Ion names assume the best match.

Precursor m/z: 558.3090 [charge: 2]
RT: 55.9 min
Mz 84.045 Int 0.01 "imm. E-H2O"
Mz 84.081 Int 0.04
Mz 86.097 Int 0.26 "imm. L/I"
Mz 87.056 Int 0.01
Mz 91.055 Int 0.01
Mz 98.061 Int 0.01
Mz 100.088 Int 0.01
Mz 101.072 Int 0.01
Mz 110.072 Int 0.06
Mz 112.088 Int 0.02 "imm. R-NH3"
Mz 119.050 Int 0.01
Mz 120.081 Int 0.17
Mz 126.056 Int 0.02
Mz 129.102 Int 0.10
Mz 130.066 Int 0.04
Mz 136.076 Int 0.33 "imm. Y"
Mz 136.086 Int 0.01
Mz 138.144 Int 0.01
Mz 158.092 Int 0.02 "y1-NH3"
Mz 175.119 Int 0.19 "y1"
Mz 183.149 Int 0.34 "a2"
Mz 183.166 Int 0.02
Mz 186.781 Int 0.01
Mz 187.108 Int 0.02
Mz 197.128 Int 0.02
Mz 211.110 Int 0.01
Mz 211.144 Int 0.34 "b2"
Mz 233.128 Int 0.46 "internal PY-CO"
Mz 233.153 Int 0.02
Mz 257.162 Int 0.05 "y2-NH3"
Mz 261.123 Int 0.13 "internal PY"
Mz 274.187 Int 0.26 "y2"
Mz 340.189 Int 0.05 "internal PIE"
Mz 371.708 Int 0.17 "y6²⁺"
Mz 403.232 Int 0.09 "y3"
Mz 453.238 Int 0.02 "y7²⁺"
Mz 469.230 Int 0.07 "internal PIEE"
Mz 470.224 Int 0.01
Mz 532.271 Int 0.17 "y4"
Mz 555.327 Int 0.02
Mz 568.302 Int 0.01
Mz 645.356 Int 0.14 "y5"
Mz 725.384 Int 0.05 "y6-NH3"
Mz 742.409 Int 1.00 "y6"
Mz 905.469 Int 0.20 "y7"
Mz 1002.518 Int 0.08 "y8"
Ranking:
* LPYPIEEVR (very high, 99%)
Precursor mass error: +1.1 ppm | Backbone bonds with an ion: 8 of 8 | Neutral mass: 1114.603 Da | Residues the ladder does not order: none

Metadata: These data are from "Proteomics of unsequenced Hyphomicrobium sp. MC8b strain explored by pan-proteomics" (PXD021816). The biological source of the sample is Hyphomicrobium sp. MC8b. Conditions of this sample: strain: MC8b; material: cells; medium: mineral minimal medium; time: exponential phase; genome: PRJEB40967. Enzymatic digestion was performed using trypsin. Data were collected on Q Exactive HF.